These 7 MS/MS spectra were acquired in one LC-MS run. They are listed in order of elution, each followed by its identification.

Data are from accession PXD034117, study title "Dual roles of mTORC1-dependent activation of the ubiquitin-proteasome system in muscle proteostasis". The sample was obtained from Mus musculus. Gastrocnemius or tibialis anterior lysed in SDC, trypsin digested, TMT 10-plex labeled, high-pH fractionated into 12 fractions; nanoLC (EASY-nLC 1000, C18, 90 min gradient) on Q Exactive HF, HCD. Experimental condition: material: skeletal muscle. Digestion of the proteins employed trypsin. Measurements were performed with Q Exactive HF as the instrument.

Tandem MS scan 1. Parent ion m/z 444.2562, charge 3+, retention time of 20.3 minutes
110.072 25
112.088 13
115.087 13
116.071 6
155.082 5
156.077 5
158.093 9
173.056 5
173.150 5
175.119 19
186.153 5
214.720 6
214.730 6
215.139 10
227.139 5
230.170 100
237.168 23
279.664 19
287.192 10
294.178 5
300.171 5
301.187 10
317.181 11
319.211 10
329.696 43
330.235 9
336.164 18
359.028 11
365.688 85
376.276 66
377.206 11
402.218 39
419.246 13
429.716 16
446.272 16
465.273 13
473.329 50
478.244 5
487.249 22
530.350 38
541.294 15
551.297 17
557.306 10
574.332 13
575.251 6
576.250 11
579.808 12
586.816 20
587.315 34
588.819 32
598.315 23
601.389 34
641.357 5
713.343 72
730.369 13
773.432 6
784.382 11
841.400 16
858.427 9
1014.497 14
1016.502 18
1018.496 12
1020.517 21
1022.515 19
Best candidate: [TMT6plex]-GDRGDAGPK[TMT6plex]
Probability: 0.99
Modifications: a TMT 6/10/11-plex tag on the N-terminus and a TMT 6/10/11-plex tag on K9; Intensity explained: 56%; Measured neutral mass: 1329.747 Da; Residues whose order the peaks leave open: G4-D5
Assigned peaks: 376.28 (y1); 473.33 (y2); 237.17 (y2^2+); 530.35 (y3); 601.39 (y4); 773.43 (y6); 465.27 (y7^2+); 287.19 (b1); 402.22 (b2); 279.66 (b3^2+); 730.37 (b5); 365.69 (b5^2+); 858.43 (b7); 429.72 (b7^2+); 478.24 (b8^2+); 541.29 (b3-NH3); 598.32 (b4-NH3); 713.34 (b5-NH3); 784.38 (b6-NH3); 841.40 (b7-NH3); 155.08 (internal GP); 173.06 (internal GD); 112.09 (imm R-NH3); 230.17 (tag ion)

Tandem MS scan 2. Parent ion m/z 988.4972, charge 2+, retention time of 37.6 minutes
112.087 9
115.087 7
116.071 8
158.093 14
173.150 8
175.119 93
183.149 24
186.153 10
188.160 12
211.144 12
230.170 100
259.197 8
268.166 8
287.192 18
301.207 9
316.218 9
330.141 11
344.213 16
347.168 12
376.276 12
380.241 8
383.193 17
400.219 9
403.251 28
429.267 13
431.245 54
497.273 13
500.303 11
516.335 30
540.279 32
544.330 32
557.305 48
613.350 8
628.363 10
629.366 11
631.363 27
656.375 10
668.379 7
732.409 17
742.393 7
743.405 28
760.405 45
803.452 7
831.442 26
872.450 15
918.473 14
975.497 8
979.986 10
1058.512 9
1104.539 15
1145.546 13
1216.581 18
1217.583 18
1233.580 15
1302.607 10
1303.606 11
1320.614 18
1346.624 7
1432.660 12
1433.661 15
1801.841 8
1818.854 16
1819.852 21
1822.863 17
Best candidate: [TMT6plex]-GGSISEASGEESVPLGDR
Probability: 0.99
Modifications: a TMT 6/10/11-plex tag on the N-terminus; Intensity explained: 81%; Measured neutral mass: 1974.980 Da; Residues whose order the peaks leave open: P14-L15, G16-D17
Assigned peaks: 175.12 (y1); 347.17 (y3); 557.31 (y5); 656.38 (y6); 743.41 (y7); 872.45 (y8); 1058.51 (y10); 1145.55 (y11); 1216.58 (y12); 1432.66 (y14); 287.19 (b1); 344.21 (b2); 431.25 (b3); 544.33 (b4); 631.36 (b5); 760.41 (b6); 831.44 (b7); 918.47 (b8); 975.50 (b9); 1104.54 (b10); 1233.58 (b11); 1320.61 (b12); 158.09 (y1-NH3); 330.14 (y3-NH3); 540.28 (y5-NH3); 613.35 (b5-H2O); 742.39 (b6-H2O); 1302.61 (b12-H2O); 259.20 (a1); 316.22 (a2); 403.25 (a3); 516.34 (a4); 732.41 (a6); 803.45 (a7); 979.99 (p-NH3^2+); 183.15 (internal PL-CO); 211.14 (internal PL); 268.17 (internal PLG); 383.19 (internal PLGD); 112.09 (imm R-NH3); 230.17 (tag ion); 1217.58 (y12 isotope); 1303.61 (b12-H2O isotope); 1433.66 (y14 isotope)

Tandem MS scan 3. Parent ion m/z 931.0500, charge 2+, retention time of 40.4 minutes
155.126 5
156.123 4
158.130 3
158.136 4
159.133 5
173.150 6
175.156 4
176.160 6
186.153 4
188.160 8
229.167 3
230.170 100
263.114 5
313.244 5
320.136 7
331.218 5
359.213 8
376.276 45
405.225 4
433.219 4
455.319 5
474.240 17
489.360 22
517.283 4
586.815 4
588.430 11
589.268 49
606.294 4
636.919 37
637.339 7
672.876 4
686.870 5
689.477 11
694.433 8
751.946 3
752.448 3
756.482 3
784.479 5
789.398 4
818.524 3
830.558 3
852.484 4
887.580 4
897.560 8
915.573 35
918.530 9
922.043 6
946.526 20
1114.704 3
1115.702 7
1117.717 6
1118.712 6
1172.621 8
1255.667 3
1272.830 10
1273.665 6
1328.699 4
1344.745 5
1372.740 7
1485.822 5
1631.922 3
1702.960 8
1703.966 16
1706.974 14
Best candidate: [TMT6plex]-EDDK[TMT6plex]PETVIK[TMT6plex]
Probability: 0.99
Modifications: a TMT 6/10/11-plex tag on the N-terminus, a TMT 6/10/11-plex tag on K4 and a TMT 6/10/11-plex tag on K10; Intensity explained: 73%; Measured neutral mass: 1860.085 Da; Residues whose order the peaks leave open: none
Assigned peaks: 376.28 (y1); 489.36 (y2); 588.43 (y3); 689.48 (y4); 818.52 (y5); 915.57 (y6); 1272.83 (y7); 636.92 (y7^2+); 694.43 (y8^2+); 751.95 (y9^2+); 359.21 (b1); 474.24 (b2); 589.27 (b3); 946.53 (b4); 1172.62 (b6); 586.82 (b6^2+); 1273.67 (b7); 637.34 (b7^2+); 1372.74 (b8); 686.87 (b8^2+); 1485.82 (b9); 897.56 (y6-H2O); 1255.67 (b7-H2O); 331.22 (a1); 918.53 (a4); 1344.75 (a8); 922.04 (p-H2O^2+); 455.32 (internal K[TMT6plex]P); 230.17 (tag ion); 752.45 (y9^2+ isotope)

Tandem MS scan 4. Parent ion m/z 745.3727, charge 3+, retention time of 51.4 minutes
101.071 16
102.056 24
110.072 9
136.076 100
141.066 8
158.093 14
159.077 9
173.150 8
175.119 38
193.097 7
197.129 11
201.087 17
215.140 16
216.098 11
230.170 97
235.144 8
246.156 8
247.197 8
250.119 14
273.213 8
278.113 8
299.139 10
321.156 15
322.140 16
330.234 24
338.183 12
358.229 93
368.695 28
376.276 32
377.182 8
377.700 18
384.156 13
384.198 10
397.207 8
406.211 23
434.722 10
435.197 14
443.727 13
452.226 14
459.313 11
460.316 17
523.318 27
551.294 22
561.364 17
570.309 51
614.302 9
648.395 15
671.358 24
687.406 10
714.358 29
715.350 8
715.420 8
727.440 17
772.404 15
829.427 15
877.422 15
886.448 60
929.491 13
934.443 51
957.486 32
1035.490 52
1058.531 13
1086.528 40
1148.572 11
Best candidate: [TMT6plex]-QPDTTGGAEITGYYVNYR
Probability: 0.99
Modifications: a TMT 6/10/11-plex tag on the N-terminus; Intensity explained: 75%; Measured neutral mass: 2233.096 Da; Residues whose order the peaks leave open: P2-D3
Assigned peaks: 175.12 (y1); 338.18 (y2); 452.23 (y3); 551.29 (y4); 714.36 (y5); 877.42 (y6); 934.44 (y7); 1035.49 (y8); 1148.57 (y9); 358.23 (b1); 570.31 (b3); 671.36 (b4); 772.40 (b5); 829.43 (b6); 886.45 (b7); 957.49 (b8); 1086.53 (b9); 158.09 (y1-NH3); 321.16 (y2-NH3); 435.20 (y3-NH3); 330.23 (a1); 929.49 (a8); 1058.53 (a9); 141.07 (internal TG-H2O); 159.08 (internal TG); 197.13 (internal IT-H2O); 201.09 (internal AE); 215.14 (internal IT); 216.10 (internal TGG); 250.12 (internal NY-CO); 278.11 (internal NY); 322.14 (internal TGY); 377.18 (internal YVN); 384.16 (internal GYY); 101.07 (imm Q); 102.06 (imm E); 136.08 (imm Y); 230.17 (tag ion)

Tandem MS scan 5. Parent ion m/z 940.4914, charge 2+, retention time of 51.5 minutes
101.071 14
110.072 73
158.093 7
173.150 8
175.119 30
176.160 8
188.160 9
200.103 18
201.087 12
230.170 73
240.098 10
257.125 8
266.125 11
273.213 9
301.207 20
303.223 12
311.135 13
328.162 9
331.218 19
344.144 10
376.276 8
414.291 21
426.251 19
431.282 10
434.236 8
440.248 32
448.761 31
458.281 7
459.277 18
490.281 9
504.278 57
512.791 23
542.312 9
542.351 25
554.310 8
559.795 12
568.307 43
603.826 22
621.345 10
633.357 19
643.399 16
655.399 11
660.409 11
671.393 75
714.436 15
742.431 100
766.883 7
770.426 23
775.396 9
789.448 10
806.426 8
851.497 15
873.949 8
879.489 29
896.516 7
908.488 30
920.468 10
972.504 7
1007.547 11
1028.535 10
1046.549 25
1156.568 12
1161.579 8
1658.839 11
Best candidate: [TMT6plex]-TQM[Oxidation]LDQEELLASTR
Probability: 0.90
Modifications: a TMT 6/10/11-plex tag on the N-terminus and oxidation on M3; Intensity explained: 28%; Measured neutral mass: 1878.968 Da; Residues whose order the peaks leave open: M3-L4, Q6-E7, A11-T13
Assigned peaks: 175.12 (y1); 434.24 (y4); 660.41 (y6); 789.45 (y7); 1046.55 (y9); 1161.58 (y10); 331.22 (b1); 459.28 (b2); 158.09 (y1-NH3); 1028.54 (y9-H2O); 542.31 (b3-CH4SO); 655.40 (b4-CH4SO); 770.43 (b5-CH4SO); 1156.57 (b8-CH4SO); 303.22 (a1); 431.28 (a2); 908.49 (p-CH4SO^2+); 101.07 (imm Q); 230.17 (tag ion)

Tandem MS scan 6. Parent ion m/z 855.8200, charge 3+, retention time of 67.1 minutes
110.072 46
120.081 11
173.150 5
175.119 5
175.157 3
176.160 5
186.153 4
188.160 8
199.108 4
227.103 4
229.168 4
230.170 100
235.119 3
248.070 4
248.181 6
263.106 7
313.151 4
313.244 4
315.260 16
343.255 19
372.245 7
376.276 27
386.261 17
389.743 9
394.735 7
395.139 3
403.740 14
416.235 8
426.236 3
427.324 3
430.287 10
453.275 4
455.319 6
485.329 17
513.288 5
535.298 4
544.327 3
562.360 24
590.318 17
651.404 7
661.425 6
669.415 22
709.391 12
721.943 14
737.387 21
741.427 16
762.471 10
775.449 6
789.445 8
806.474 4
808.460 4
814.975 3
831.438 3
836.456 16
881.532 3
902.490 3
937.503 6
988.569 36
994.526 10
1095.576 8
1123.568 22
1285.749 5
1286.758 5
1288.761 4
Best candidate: [TMT6plex]-LSC[Carbamidomethyl]FVTGEPK[TMT6plex]PETVWK[TMT6plex]
Probability: 0.99
Modifications: a TMT 6/10/11-plex tag on the N-terminus, carbamidomethylation on C3, a TMT 6/10/11-plex tag on K10 and a TMT 6/10/11-plex tag on K16; Intensity explained: 61%; Measured neutral mass: 2564.438 Da; Residues whose order the peaks leave open: P9-K10, P11-E12
Assigned peaks: 376.28 (y1); 562.36 (y2); 661.43 (y3); 762.47 (y4); 988.57 (y6); 721.94 (y8^2+); 814.98 (y10^2+); 343.26 (b1); 430.29 (b2); 590.32 (b3); 737.39 (b4); 836.46 (b5); 937.50 (b6); 994.53 (b7); 1123.57 (b8); 789.45 (b10^2+); 902.49 (b12^2+); 315.26 (a1); 709.39 (a4); 808.46 (a5); 1095.58 (a8); 199.11 (internal EP-CO); 227.10 (internal EP); 248.07 (internal SC[Carbamidomethyl]); 395.14 (internal SC[Carbamidomethyl]F); 427.32 (internal PK[TMT6plex]-CO); 455.32 (internal PK[TMT6plex]); 881.53 (internal PK[TMT6plex]PETV); 120.08 (imm F); 230.17 (tag ion)

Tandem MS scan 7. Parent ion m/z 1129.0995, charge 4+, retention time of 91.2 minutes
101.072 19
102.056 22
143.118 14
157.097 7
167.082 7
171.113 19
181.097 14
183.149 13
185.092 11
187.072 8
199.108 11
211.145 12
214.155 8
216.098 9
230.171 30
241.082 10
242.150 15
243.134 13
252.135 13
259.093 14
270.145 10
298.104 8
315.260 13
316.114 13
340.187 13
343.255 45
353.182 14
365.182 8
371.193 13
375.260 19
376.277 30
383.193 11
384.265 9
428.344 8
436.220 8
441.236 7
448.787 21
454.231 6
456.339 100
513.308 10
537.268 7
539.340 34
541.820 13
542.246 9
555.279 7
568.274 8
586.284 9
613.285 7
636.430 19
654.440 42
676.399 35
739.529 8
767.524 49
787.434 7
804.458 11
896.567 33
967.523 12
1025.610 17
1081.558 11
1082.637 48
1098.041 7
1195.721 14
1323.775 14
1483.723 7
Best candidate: [TMT6plex]-IIPTLEEGLQLPSPTATSQLPLESDAVEC[Carbamidomethyl]LNYQHYK[TMT6plex]
Probability: 0.90
Modifications: a TMT 6/10/11-plex tag on the N-terminus, carbamidomethylation on C29 and a TMT 6/10/11-plex tag on K36; Intensity explained: 89%; Measured neutral mass: 4512.369 Da; Residues whose order the peaks leave open: P3-T4, L11-L20, P21-V27, E28-L30
Assigned peaks: 376.28 (y1); 539.34 (y2); 676.40 (y3); 804.46 (y4); 967.52 (y5); 1081.56 (y6); 1483.72 (y9); 1098.04 (y16^2+); 343.26 (b1); 456.34 (b2); 654.44 (b4); 767.52 (b5); 896.57 (b6); 1025.61 (b7); 1082.64 (b8); 1195.72 (b9); 1323.78 (b10); 787.43 (y4-NH3); 636.43 (b4-H2O); 315.26 (a1); 428.34 (a2); 739.53 (a5); 143.12 (internal GL-CO); 157.10 (internal PS-CO); 167.08 (internal PS-H2O); 171.11 (internal GL); 181.10 (internal PT-H2O); 183.15 (internal IP-CO); 185.09 (internal PS); 187.07 (internal EG); 199.11 (internal PT); 211.15 (internal IP); 214.16 (internal LQ-CO); 216.10 (internal SQ); 241.08 (internal EE-H2O); 242.15 (internal LQ); 243.13 (internal LE); 252.14 (internal PTA-H2O); 259.09 (internal EE); 270.15 (internal PTA); 298.10 (internal EEG-H2O); 316.11 (internal EEG); 340.19 (internal PLE); 371.19 (internal PTAT); 383.19 (internal PSPT); 441.24 (internal PTLE); 454.23 (internal PSPTA); 542.25 (internal PLESD); 555.28 (internal PSPTAT); 586.28 (internal PTATSQ); 613.29 (internal PLESDA); 101.07 (imm Q); 102.06 (imm E); 230.17 (tag ion)